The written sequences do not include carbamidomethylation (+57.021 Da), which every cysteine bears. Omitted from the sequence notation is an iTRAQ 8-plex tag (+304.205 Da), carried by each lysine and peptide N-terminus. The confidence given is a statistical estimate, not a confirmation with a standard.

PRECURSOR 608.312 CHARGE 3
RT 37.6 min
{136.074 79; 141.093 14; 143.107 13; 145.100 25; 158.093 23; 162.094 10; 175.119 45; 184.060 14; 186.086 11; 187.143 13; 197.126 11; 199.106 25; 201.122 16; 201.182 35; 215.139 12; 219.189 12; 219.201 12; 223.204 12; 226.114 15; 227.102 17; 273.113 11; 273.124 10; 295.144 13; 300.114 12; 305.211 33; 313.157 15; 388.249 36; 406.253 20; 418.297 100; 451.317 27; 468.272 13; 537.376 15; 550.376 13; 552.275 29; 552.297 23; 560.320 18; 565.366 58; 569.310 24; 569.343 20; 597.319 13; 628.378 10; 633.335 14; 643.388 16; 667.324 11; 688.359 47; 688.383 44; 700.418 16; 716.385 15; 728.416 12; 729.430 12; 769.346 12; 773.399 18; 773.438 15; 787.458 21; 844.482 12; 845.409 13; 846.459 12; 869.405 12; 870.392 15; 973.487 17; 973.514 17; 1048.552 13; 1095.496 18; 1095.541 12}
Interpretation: IFYPETTDVYDR [firm, 99%]
Formula: C77[13C]7H123N18[15N]O26
Calculated monoisotopic mass: 1821.9092 Da
Intensity explained: 31%
Protein's organism: Felis catus
What each peak is: y1 at 175.12 | y4 at 552.28 | y7 at 869.41 | y9 at 1095.50 | b1 at 418.30 | b2 at 565.37 | y1-NH3 at 158.09 | a2 at 537.38 | immonium Y at 136.07 | whole tag at 305.21

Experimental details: The sample was obtained from Felis catus. Recorded for this sample: time: 7 days post-infection. The proteins underwent trypsin digestion. The instrument in this experiment was TripleTOF 5600.